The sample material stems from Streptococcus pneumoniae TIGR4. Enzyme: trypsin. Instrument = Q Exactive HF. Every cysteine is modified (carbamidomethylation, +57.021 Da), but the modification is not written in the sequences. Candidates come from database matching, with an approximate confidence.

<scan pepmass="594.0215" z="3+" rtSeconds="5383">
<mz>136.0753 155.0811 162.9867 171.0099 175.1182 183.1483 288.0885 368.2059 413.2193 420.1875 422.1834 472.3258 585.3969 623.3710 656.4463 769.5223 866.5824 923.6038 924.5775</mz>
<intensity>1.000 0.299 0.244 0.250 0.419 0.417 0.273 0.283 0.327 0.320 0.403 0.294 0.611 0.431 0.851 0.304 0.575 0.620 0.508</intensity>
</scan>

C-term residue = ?
Arginine, symbol R.

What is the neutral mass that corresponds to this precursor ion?
Multiplying (m/z − 1.00728) by 3 gives a neutral mass of 1779.043 Da.

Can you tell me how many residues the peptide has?
17 residues long.

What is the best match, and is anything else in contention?
1. QANVPIYAGPLALALIR (0.99)

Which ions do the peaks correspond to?
immonium Y (136.0753); int GP (155.0811); y1 (175.1182); b4 (413.2193); y4 (472.3258); y5 (585.3969); y6 (656.4463); y7 (769.5223); y8 (866.5824); y9 (923.6038)

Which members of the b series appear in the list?
b4.

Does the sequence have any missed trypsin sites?
Missed sites: 0.

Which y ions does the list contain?
y1, y4, y5, y6, y7, y8 and y9.